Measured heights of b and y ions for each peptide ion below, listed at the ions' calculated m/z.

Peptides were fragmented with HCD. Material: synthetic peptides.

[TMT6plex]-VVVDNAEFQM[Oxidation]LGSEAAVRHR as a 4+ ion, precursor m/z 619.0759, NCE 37
[175.119, 7700] [y1+]
[312.178, 1600] [y2+]
[329.239, 3301] [b1+]
[355.214, 1801] [y6++]
[419.736, 600] [y7++]
[428.307, 8701] [b2+]
[463.252, 1000] [y8++]
[468.279, 300] [y3+]
[491.762, 7300] [y9++]
[527.375, 6299] [b3+]
[548.305, 5801] [y10++]
[567.347, 400] [y4+]
[621.822, 3899] [y11++]
[638.385, 200] [y5+]
[642.402, 10000] [b4+]
[685.852, 2000] [y12++]
[709.422, 500] [y6+]
[756.445, 8599] [b5+]
[759.386, 2800] [y13++]
[823.907, 900] [y14++]
[827.482, 3501] [b6+]
[925.496, 300] [y8+]
[956.525, 3799] [b7+]
[982.518, 300] [y9+]
[1103.593, 400] [b8+]

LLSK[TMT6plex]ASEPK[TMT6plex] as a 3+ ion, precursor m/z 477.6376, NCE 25
[227.175, 1300] [b2+]
[237.168, 2700] [y2++]
[314.207, 300] [b3+]
[336.236, 400] [b4++]
[371.755, 400] [b5++]
[376.276, 700] [y1+]
[415.271, 300] [b6++]
[473.328, 10000] [y2+]
[479.792, 700] [b7++]
[559.353, 800] [y6++]
[602.371, 1899] [y3+]
[602.869, 5400] [y7++]
[659.411, 300] [y8++]
[671.465, 200] [b4+]
[689.403, 2000] [y4+]
[760.440, 900] [y5+]
[829.534, 200] [b6+]
[958.577, 800] [b7+]

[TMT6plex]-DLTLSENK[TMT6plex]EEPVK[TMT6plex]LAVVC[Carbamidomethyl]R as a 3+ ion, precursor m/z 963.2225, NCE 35
[175.119, 6431] [y1+]
[335.150, 1428] [y2+]
[345.197, 10000] [b1+]
[434.218, 2142] [y3+]
[458.281, 3572] [b2+]
[533.286, 1428] [y4+]
[559.329, 4285] [b3+]
[604.324, 2142] [y5+]
[635.897, 5713] [y9++]
[672.413, 2856] [b4+]
[680.398, 1428] [b8++]
[700.418, 2142] [y10++]
[717.408, 2142] [y6+]
[744.919, 2856] [b9++]
[759.445, 1428] [b5+]
[809.440, 5000] [b10++]
[857.967, 714] [b11++]
[888.488, 1428] [b6+]
[907.501, 714] [b12++]
[943.569, 2142] [y12++]
[1000.590, 2142] [y13++]
[1002.531, 714] [b7+]
[1065.111, 1428] [y14++]
[1074.666, 1428] [y7+]
[1086.130, 1428] [b13++]
[1108.627, 1428] [y15++]
[1142.672, 714] [b14++]
[1165.169, 1428] [y16++]
[1178.191, 714] [b15++]
[1215.693, 1428] [y17++]
[1270.787, 5000] [y9+]
[1272.235, 2142] [y18++]
[1357.274, 2142] [b18++]
[1399.829, 1428] [y10+]
[1488.831, 714] [b9+]